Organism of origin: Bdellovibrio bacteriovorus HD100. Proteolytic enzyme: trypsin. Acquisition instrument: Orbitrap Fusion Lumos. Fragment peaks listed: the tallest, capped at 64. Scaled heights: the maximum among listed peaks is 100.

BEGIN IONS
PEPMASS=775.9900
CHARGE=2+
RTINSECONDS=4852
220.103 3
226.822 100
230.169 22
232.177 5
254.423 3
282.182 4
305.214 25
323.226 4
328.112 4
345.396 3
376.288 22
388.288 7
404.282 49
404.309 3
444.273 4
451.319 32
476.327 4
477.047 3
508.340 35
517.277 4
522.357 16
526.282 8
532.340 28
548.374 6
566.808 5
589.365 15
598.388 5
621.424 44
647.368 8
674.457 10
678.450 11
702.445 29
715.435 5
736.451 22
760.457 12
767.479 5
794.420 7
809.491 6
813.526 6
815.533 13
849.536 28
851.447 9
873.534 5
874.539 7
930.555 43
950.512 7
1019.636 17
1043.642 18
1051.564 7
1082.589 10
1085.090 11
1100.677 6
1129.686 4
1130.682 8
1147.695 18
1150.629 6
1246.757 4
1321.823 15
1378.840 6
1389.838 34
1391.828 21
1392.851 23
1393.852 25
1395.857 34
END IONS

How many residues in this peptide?
It has 9 residues.

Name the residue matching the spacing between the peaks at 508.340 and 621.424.
The spacing comes out at 113.084. That corresponds to leucine or isoleucine (L/I), residue mass 113.084.

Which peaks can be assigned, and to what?
* 451.319 = y1
* 508.340 = y2
* 621.424 = y3
* 736.451 = y4
* 849.536 = y5
* 1019.636 = y7
* 1147.695 = y8
* 404.282 = b1
* 532.340 = b2
* 589.365 = b3
* 702.445 = b4
* 815.533 = b5
* 930.555 = b6
* 1043.642 = b7
* 1129.686 = y8-H2O
* 1130.682 = y8-NH3
* 376.288 = a1
* 767.479 = parent-NH3^2+
* 305.214 = cleaved tag

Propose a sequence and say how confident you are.
(tmtpro)-VQGILDLGK(tmtpro)
Certainty: almost certain

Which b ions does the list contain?
b1, b2, b3, b4, b5, b6 and b7.

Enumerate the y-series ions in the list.
y1, y2, y3, y4, y5, y7 and y8.

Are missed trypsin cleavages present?
No missed sites.

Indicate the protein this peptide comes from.
Lipoprotein releasing system transmembrane protein (lolC, Q6MMY1), residues 185 to 193.